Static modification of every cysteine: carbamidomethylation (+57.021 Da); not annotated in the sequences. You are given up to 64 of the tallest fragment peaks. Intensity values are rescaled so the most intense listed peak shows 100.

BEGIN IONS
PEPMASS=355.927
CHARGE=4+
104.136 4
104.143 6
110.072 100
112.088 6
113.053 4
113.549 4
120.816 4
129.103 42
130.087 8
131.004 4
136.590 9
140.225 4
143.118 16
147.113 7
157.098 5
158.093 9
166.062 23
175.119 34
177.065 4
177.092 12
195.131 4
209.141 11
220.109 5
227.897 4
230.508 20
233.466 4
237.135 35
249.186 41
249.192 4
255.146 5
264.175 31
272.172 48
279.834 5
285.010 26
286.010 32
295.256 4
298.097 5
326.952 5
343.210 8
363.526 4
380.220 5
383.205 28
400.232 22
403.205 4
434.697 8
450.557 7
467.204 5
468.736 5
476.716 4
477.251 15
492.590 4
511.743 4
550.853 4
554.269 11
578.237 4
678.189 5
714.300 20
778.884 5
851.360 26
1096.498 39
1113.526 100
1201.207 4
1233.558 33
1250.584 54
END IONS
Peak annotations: 110.072 = immonium H, 1113.526 = y9, 1250.584 = y10, 272.172 = y2, 1096.498 = y9-17, 237.135 = VH internal, 175.119 = y1, 1233.558 = y10-17, 383.205 = y3-17, 400.232 = y3, 143.118 = a2, 477.251 = y8(2+), 209.141 = VH-28 internal, 158.093 = y1-17, 136.590 = y2(2+), 450.557 = y11(3+), 112.088 = immonium R-17, 468.736 = y8-17(2+), 255.146 = y2-17, 298.097 = HC internal
Assignment: AVHCGQRPDQPR [0.99]
Modifications: only the fixed ones | Calculated mass: 1419.6790 Da | Bond coverage: 7 of 11 | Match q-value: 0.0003 | Source protein: Round spermatid basic protein 1-like (Rsbn1l, D3Z0K6) | Order not fixed by the main ion series: G5-D9

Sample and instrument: The sample derives from Mus musculus. Enzyme used for proteolysis: trypsin. The instrument used was Q Exactive HF. These are deconvoluted peaks, so an ion of higher charge, the precursor included, can appear at its 1+ m/z.